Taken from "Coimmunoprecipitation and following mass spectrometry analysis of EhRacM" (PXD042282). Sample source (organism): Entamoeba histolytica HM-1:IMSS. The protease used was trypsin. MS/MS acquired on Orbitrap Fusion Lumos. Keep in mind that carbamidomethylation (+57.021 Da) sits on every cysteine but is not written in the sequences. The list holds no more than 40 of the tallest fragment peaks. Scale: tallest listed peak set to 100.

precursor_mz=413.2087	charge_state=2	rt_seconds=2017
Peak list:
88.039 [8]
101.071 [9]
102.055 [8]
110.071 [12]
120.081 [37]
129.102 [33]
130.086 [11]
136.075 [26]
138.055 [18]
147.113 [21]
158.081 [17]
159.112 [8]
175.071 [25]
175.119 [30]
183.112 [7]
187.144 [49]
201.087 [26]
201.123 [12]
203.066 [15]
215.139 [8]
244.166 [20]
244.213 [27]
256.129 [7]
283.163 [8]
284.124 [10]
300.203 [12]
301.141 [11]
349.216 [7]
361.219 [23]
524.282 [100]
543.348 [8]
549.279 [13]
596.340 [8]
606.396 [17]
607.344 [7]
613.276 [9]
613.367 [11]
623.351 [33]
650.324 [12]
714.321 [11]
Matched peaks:
m/z 175.119: y1
m/z 361.219: y3
m/z 524.282: y4
m/z 623.351: y5
m/z 203.066: b2
m/z 284.124: b3-H2O
m/z 88.039: a1
m/z 175.071: a2
m/z 136.075: imm. Y
Peptide: DSVYSVR, almost certain, 98%
Mass error: +0.0 ppm
Matched intensity: 37%
Cleavages seen: 4 of 6
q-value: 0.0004
Measured neutral mass: 824.403 Da